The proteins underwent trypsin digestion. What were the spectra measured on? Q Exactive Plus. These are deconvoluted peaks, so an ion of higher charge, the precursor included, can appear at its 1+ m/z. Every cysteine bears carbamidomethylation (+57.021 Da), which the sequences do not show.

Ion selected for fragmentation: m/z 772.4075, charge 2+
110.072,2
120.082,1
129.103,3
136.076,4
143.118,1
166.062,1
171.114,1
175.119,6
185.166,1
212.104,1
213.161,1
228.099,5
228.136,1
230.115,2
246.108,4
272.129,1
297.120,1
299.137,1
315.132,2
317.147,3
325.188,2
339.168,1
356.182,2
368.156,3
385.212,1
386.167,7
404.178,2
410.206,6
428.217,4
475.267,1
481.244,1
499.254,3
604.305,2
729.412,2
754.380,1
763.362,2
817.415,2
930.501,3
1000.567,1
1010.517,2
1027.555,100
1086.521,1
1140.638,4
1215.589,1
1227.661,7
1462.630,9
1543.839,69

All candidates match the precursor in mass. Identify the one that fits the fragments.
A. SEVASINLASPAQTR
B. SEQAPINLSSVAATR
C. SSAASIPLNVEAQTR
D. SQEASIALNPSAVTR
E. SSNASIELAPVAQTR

Best fit: C

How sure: 99%
Matched peaks: y1 at 175.119 | int. QT-H2O at 212.104 | b3-H2O at 228.099 | int. LN at 228.136 | int. QT at 230.115 | b3 at 246.108 | b4-H2O at 299.137 | b4 at 317.147 | int. PLN at 325.188 | b5-H2O at 386.167 | b5 at 404.178 | int. VEAQ at 428.217 | y4 at 475.267 | b6-H2O at 499.254 | y5 at 604.305 | y7 at 817.415 | y8 at 930.501 | y9 at 1027.555 | y10 at 1140.638 | y11 at 1227.661